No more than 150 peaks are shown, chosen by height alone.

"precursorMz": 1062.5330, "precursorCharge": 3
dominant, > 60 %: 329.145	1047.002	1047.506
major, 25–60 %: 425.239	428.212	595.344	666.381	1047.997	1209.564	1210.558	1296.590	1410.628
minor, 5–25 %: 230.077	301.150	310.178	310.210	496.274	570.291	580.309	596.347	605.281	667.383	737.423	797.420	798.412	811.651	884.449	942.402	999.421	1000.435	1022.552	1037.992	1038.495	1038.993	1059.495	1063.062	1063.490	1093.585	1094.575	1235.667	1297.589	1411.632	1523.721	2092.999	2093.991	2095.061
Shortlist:
1) NDVVPLVDAVAPPDFILNSPLGC(+57.02)SDGNVYK 0.90
Modified residues: carbamidomethylation on C23; Elemental formula: C142H221N35O46S; Theoretical neutral mass: 3184.5751 Da; Cleavages seen: 14 of 29; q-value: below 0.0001; Protein match: Acyl-coenzyme A oxidase (NEZAVI_LOCUS11279, A0A9P0MT78); Species: Nezara viridula; Stretches of unproven order: N1-D2, P5-V7, D8-V10, P12-I16, P20-L21, C23-D25, G26-V28, Y29-K30
Fragment annotation:
- y_2, 310.178
- y_5, 580.309
- y_8, 942.402
- y_9, 999.421
- y_11, 1209.564
- y_11++, 605.281
- y_12, 1296.590
- y_13, 1410.628
- y_14, 1523.721
- y_19, 2092.999
- y_19++, 1047.002
- b_2, 230.077
- b_3, 329.145
- b_4, 428.212
- b_7, 737.423
- b_10, 1022.552
- b_11, 1093.585
- y_19-H2O++, 1037.992
- a_3, 301.150
- internal-VPL, 310.210
- internal-PLVD, 425.239
- internal-PLVDA, 496.274
- internal-PPDFI, 570.291
- internal-PLVDAV, 595.344
- internal-PLVDAV isotope, 596.347
- y_19-H2O++ isotope, 1038.495
- y_19-H2O++ 2nd isotope, 1038.993
- y_19++ isotope, 1047.506
- y_11 isotope, 1210.558
- y_12 isotope, 1297.589
- y_13 isotope, 1411.632
- y_19 isotope, 2093.991

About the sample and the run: Source organism: Nezara viridula. Sample details: material: salivary glands; sex and stage: mature female; extract: soluble protein extract, trypsin digest. Cleavage enzyme: trypsin. Measurements were performed with Q Exactive Plus as the instrument.